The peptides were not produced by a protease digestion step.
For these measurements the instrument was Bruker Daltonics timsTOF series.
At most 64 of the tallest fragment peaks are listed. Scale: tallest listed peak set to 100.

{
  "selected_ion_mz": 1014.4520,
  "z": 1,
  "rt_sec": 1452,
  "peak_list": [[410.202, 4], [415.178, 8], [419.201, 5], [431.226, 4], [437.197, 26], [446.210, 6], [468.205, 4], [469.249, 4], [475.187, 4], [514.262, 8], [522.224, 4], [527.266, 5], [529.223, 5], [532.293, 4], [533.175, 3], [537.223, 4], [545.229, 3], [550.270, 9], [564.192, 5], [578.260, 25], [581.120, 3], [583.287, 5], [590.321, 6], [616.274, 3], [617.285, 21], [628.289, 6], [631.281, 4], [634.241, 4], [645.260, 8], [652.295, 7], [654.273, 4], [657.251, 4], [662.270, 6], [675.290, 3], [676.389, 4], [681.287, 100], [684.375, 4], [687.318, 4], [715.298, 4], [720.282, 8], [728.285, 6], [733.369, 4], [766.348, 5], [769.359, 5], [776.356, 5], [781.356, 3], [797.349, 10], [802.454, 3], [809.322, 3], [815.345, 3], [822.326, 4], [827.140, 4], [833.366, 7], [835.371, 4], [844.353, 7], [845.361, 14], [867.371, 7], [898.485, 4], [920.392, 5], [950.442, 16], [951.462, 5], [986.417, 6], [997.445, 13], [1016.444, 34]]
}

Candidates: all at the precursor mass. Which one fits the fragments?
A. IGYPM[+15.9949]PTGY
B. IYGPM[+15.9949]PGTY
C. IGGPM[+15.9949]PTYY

Choice A (IGYPM[+15.9949]PTGY). b and y ions matched: 7 for A, 5 for B and 3 for C.

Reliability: 99%
Peak assignments: 437.197 = y4 | 681.287 = y6 | 844.353 = y7 | 431.226 = b4 | 578.260 = b5 | 776.356 = b7 | 833.366 = b8 | 617.285 = y6-CH4SO | 514.262 = b5-CH4SO | 550.270 = a5 | 950.442 = parent-CH4SO | 997.445 = parent-NH3